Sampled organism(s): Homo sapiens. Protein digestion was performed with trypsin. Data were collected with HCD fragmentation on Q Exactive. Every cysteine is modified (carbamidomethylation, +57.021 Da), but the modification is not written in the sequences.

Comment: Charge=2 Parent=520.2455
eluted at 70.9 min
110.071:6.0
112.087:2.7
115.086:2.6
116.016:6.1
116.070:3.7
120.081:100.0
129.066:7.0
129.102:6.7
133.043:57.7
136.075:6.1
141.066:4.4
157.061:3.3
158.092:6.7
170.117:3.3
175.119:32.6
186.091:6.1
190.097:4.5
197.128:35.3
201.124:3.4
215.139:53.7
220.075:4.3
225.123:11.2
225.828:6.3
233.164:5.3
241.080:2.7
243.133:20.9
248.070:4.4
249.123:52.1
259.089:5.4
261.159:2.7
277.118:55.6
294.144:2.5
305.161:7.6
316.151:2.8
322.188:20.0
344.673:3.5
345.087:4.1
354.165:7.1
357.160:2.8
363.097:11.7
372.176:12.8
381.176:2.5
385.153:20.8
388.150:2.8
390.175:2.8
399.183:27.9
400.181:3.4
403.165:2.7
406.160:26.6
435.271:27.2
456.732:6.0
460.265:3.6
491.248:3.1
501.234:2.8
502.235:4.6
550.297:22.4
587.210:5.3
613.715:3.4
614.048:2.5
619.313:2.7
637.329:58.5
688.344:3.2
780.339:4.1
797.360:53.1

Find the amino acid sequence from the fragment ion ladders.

Given a precursor m/z of 520.2455 and a charge of 2+, the neutral mass equals 1038.476 Da.

y ions, from the C-terminus, starting at water plus a proton (19.018):
y1 175.119: +156.101 = R
y2 322.188: +147.069 = F
y3 435.271: +113.083 = L/I
y4 550.297: +115.026 = D
y5 637.329: +87.032 = S
y6 797.360: +160.031 = C(+57.02)
Gap from the last y ion to MH+: 242.12 = possibly E + L/I, or K + N (order not shown)

b ions: N-terminus first, starting mass one proton (1.007):
b2 243.133: +242.126 = possibly E + L/I, or K + N (order not shown)
b3 403.165: +160.032 = C(+57.02)

That gives <gap 242.126>CSDLFR; these steps do not settle the rest. Read L as L or I.

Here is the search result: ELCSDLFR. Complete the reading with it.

242.126 Da is EL, whose residues add up to 242.127.
Peptide mass: 1038.480 Da (calculated).

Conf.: 99%
Fragment assignments: y1 175.119; y2 322.188; y3 435.271; y4 550.297; y5 637.329; y6 797.360; y6^2 399.183; b2 243.133; b3 403.165; y1-17 158.092; y2-17 305.161; y5-18 619.313; y6-17 780.339; y6-18^2 390.175; b2-18 225.123; b3-18 385.153; b5-18 587.210; a2 215.139; int. CS-28 220.075; int. LF-28 233.164; int. CS 248.070; int. LF 261.159; int. SDL 316.151; int. CSD-18 345.087; int. CSD 363.097; immonium R-17 112.087; immonium F 120.081; immonium C(cam) 133.043